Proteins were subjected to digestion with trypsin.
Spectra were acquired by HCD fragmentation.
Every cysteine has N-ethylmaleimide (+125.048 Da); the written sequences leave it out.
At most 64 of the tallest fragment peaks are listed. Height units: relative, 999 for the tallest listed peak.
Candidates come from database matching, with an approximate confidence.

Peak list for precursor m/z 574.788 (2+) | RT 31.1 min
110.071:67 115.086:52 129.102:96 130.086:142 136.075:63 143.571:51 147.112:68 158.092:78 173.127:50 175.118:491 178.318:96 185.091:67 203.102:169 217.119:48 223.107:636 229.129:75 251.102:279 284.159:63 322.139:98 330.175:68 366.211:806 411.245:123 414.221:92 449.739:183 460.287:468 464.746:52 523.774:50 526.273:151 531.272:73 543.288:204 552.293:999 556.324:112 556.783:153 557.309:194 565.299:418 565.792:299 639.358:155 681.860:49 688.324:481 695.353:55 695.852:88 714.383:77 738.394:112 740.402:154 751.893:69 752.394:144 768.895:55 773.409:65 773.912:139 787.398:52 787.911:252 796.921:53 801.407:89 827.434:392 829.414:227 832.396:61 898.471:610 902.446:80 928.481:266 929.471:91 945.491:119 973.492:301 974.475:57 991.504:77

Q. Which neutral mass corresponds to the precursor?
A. That works out to 1147.561 Da: (m/z − 1.00728) × 2.

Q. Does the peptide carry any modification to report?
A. No, nothing to report.

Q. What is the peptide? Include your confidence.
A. SYASTLDHVR
Probability correct: 99%

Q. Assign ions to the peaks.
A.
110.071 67 imm H
115.086 52 ?
129.102 96 ?
130.086 142 ?
136.075 63 imm Y
143.571 51 ?
147.112 68 ?
158.092 78 y1-NH3
173.127 50 ?
175.118 491 y1
178.318 96 ?
185.091 67 ?
203.102 169 ?
217.119 48 ?
223.107 636 a2
229.129 75 ?
251.102 279 b2
284.159 63 ?
322.139 98 b3
330.175 68 ?
366.211 806 ?
411.245 123 y3
414.221 92 y7 2+
449.739 183 y8 2+
460.287 468 ?
464.746 52 ?
523.774 50 ?
526.273 151 y4
531.272 73 y9 2+
543.288 204 ?
552.293 999 ?
556.324 112 ?
556.783 153 ?
557.309 194 ?
565.299 418 ?
565.792 299 ?
639.358 155 y5
681.860 49 ?
688.324 481 ?
695.353 55 ?
695.852 88 ?
714.383 77 ?
738.394 112 ?
740.402 154 y6
751.893 69 ?
752.394 144 ?
768.895 55 ?
773.409 65 ?
773.912 139 ?
787.398 52 ?
787.911 252 ?
796.921 53 ?
801.407 89 ?
827.434 392 y7
829.414 227 ?
832.396 61 ?
898.471 610 y8
902.446 80 ?
928.481 266 ?
929.471 91 ?
945.491 119 ?
973.492 301 ?
974.475 57 ?
991.504 77 ?

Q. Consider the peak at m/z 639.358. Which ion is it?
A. The ion at m/z 639.358 is y5, corresponding to the last 5 residues (LDHVR), charge 1+.